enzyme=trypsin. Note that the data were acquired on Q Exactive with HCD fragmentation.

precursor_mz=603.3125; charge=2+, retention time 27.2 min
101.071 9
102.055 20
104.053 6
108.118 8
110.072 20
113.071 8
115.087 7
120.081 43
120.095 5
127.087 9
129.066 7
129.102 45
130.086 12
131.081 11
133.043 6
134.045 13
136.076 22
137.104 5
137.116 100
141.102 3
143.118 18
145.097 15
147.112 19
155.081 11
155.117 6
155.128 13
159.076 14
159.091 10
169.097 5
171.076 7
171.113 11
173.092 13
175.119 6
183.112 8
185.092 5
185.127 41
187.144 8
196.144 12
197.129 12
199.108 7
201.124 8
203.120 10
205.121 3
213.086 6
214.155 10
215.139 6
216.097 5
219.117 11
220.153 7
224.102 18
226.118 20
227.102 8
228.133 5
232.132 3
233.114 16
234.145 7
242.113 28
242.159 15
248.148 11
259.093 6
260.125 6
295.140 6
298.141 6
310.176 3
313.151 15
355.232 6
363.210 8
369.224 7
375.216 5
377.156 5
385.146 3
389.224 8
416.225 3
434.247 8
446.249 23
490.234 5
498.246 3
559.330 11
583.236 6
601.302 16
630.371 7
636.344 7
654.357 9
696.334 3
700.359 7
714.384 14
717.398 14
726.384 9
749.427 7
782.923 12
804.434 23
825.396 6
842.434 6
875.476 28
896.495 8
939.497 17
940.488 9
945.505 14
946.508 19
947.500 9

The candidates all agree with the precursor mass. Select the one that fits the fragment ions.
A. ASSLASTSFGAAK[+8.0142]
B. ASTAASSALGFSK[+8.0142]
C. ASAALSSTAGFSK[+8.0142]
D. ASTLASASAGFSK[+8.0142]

Answer: B

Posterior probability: 0.90
Marked peaks:
120.081 imm(F)
131.081 a2
137.116 y1-H2O
155.128 y1
159.076 b2
232.132 a3
242.113 b3-H2O
242.159 y2
260.125 b3
313.151 b4-H2O
389.224 y3
446.249 y4
559.330 y5
630.371 y6
717.398 y7
804.434 y8
875.476 y9
946.508 y10